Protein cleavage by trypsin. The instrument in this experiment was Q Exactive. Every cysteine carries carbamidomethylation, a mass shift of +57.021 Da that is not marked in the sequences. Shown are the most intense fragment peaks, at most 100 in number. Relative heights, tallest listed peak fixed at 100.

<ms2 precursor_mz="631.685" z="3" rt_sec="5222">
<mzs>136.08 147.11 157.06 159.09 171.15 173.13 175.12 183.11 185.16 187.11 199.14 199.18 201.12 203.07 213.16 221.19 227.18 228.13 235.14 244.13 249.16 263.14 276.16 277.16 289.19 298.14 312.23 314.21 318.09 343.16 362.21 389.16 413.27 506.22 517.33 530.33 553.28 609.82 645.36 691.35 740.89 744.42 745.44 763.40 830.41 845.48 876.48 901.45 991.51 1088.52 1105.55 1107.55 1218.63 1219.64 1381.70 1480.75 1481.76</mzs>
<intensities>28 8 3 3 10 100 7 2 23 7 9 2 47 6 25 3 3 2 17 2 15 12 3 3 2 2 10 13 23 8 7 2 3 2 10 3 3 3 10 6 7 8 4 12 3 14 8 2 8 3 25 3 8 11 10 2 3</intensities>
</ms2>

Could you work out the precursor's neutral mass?
Subtract 1.00728 from the m/z and multiply the result by 3: 1892.033 Da.

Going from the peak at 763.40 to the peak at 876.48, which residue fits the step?
Gap: 113.08 | Match: leucine or isoleucine (L/I) | Residue mass: 113.08

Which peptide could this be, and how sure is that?
SILVVYINDIMDKLEK - confident, 99%

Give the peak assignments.
136.08 [Imm-Y], 147.11 [y1], 171.15 [internal VV-CO], 173.13 [a2], 183.11 [b2-H2O], 185.16 [internal LV-CO], 199.14 [internal VV], 199.18 [internal IL-CO], 201.12 [b2], 213.16 [internal LV], 227.18 [internal IL], 228.13 [internal IN], 235.14 [internal VY-CO], 244.13 [internal DK], 249.16 [internal YI-CO], 263.14 [internal VY], 276.16 [y2], 277.16 [internal YI], 312.23 [internal LVV], 314.21 [b3], 343.16 [internal IND], 362.21 [internal VVY], 413.27 [b4], 517.33 [y4], 553.28 [y9²⁺], 609.82 [y10²⁺], 691.35 [y11²⁺], 740.89 [y12²⁺], 763.40 [y6], 876.48 [y7], 991.51 [y8], 1088.52 [y9-NH3], 1105.55 [y9], 1218.63 [y10], 1219.64 [y10 13C], 1381.70 [y11], 1480.75 [y12], 1481.76 [y12 13C]

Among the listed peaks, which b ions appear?
b2, b3 and b4.

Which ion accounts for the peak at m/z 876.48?
m/z 876.48 is assigned as y7, that is, the last 7 residues (IMDKLEK), charge 1+.

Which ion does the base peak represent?
mz=173.13; ion=a2; description=the first 2 residues (SI), charge 1+, minus CO

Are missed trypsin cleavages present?
1 skipped, after K13.